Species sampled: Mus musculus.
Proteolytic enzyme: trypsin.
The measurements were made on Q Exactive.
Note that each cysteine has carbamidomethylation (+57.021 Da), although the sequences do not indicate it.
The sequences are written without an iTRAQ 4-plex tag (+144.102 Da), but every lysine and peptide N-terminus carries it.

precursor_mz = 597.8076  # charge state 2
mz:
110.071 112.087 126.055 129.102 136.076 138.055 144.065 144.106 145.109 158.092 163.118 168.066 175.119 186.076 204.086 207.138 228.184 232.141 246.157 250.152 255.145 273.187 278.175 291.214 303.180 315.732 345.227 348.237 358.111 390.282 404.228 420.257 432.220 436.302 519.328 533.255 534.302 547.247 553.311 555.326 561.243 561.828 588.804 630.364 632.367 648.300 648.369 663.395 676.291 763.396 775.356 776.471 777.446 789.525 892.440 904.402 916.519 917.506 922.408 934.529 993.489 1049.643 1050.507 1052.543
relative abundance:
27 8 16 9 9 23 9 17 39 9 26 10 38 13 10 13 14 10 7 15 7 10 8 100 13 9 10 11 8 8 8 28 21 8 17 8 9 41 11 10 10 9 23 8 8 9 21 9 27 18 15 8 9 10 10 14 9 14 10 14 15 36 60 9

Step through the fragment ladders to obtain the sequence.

The uncharged mass of the precursor at m/z 597.8076 (2+) is 1193.601 Da.

y series read C-terminus first; origin at water plus a proton (19.018):
y1 291.214: +272.196 = K(+144.10)
y2 420.257: +129.043 = E
y3 519.328: +99.071 = V
y4 648.369: +129.041 = E
y5 763.396: +115.027 = D
y6 892.440: +129.044 = E
y7 993.489: +101.049 = T
MH+ exceeds the last y ion by 201.12, corresponding to G with the terminal +144.10

b fragments, read from the N-terminus, starting with one proton (1.007):
b2 303.180: +302.173 = a gap that fits A + S, or G + T, after taking off the terminal +144.10 (order open)
b3 432.220: +129.040 = E
b4 547.247: +115.027 = D
b5 676.291: +129.044 = E
b6 775.356: +99.065 = V
b7 904.402: +129.046 = E
From the last b ion to the whole peptide (MH+, less water): 272.20 = K(+144.10)

The assignment is GTEDEVEK, and calculation gives its mass as 1193.602 Da.

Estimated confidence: very high, 99%
Peak annotations: 291.214 y1; 547.247 b4; 145.109 tag ion; 420.257 y2; 676.291 b5; 588.804 prec-H2O++; 432.220 b3; 648.369 y4; 763.396 y5; 519.328 y3; 993.489 y7; 775.356 b6; 904.402 b7; 303.180 b2; 892.440 y6; 648.300 a5; 404.228 a3; 630.364 y4-H2O